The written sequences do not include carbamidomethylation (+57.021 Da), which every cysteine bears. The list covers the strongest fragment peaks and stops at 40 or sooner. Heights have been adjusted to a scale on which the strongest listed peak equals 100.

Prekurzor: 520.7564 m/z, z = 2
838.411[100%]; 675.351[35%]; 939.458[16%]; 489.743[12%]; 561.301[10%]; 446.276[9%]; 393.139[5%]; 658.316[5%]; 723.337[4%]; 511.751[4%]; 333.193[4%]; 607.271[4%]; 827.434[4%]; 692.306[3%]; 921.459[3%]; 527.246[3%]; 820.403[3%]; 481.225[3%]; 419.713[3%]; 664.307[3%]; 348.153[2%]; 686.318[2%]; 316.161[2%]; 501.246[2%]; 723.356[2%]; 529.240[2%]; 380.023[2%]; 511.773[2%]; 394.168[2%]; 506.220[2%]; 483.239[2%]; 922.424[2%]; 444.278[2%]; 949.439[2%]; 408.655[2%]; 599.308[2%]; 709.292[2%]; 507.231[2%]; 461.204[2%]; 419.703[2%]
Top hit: TTYNDLWK (99%)
Formula: C48H69N11O15; Mass error: +0.8 ppm; Intensity explained: 75%; Bonds covered: 6 of 7; Source protein: Family 17 glucosidase (DAPK24_011170, A0AAV5R0K2); Termini: one end was not made by the enzyme
Assignments: y2-NH3 at 316.161, y2 at 333.193, b3-H2O at 348.153, YND internal at 393.139, y6^2+ at 419.713, y3 at 446.276, precursor-H2O^2+ at 511.751, NDLW internal at 529.240, y4 at 561.301, y5-NH3 at 658.316, y5 at 675.351, y6-H2O at 820.403, y6 at 838.411, y7-H2O at 921.459, y7-NH3 at 922.424, y7 at 939.458

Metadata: Species listed for the study: Pichia kudriavzevii and Pichia kluyveri. Sample conditions: material: cells from culture; treatment: mono-culture. Cleavage enzyme: trypsin. Spectrometer: timsTOF Pro.